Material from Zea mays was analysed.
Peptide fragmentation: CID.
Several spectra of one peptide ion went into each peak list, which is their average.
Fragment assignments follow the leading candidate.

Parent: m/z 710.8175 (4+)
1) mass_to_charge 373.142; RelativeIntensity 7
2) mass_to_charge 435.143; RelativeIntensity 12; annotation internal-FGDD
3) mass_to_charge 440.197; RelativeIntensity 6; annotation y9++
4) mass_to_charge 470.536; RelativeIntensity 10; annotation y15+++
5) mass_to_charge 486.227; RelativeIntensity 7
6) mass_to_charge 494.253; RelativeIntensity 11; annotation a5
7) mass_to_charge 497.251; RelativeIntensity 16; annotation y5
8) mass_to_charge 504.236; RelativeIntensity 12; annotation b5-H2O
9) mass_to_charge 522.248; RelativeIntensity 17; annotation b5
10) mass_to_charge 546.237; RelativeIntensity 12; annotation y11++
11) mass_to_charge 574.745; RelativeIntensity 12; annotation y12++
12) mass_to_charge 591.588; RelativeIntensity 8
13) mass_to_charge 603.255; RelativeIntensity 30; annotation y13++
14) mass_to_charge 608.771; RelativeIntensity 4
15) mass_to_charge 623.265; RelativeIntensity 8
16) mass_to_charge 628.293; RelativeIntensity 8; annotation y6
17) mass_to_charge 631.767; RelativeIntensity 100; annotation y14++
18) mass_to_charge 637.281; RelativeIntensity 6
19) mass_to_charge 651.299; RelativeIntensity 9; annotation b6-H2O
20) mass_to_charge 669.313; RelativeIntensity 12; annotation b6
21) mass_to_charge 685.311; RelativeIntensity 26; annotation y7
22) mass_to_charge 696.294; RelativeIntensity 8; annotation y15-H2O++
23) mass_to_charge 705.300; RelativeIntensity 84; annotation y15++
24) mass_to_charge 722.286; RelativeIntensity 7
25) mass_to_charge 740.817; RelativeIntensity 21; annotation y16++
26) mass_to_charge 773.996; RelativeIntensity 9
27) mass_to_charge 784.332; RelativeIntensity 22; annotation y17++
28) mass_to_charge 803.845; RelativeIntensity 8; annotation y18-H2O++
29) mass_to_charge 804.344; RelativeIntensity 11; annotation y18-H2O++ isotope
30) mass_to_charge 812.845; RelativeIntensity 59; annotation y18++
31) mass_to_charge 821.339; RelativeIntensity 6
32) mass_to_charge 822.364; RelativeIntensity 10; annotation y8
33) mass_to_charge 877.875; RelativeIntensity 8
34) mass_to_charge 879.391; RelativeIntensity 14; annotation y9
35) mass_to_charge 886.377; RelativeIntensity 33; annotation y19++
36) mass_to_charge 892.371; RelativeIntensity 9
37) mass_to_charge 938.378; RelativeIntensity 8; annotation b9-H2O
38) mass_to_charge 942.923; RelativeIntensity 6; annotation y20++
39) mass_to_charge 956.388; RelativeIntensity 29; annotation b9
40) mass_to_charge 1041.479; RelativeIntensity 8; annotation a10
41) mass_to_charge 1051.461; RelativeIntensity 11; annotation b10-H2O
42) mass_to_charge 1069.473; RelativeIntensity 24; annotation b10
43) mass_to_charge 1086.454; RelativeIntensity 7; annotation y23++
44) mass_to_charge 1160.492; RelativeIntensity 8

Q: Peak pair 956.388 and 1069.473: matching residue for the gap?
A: With a residue mass of 113.084, leucine or isoleucine (L/I) matches the gap of 113.085.

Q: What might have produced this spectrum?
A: FSSSIFGDDIFGSAFGGGPDGHGMHAGGR, high